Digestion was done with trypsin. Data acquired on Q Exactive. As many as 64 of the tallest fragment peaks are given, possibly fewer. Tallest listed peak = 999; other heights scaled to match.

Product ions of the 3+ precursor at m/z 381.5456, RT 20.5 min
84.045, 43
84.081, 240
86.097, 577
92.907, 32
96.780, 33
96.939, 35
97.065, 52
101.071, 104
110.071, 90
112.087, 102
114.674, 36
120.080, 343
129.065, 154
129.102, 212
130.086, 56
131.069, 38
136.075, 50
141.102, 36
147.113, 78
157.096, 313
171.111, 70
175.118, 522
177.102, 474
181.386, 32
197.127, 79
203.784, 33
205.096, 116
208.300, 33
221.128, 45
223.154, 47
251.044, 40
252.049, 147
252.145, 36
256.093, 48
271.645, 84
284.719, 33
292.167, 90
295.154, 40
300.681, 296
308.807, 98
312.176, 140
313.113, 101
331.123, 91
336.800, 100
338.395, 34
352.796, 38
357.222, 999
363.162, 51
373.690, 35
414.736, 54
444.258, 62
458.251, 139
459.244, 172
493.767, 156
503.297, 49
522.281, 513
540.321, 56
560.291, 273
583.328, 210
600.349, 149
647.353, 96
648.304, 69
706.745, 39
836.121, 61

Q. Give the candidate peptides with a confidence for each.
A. VGASDLPATRR - 99%

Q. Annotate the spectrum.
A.
* 357.222 = y6++
* 86.097 = imm. L/I
* 175.118 = y1+
* 522.281 = y10++
* 157.096 = b2+
* 300.681 = y5++
* 129.102 = a2+
* 583.328 = y5-NH3+
* 493.767 = y9++
* 129.065 = internal-GA
* 600.349 = y5+
* 458.251 = y8++
* 101.071 = internal-GA-CO
* 112.087 = imm. R-NH3
* 331.123 = internal-GASD
* 292.167 = y5-NH3++
* 414.736 = y7++
* 503.297 = y4+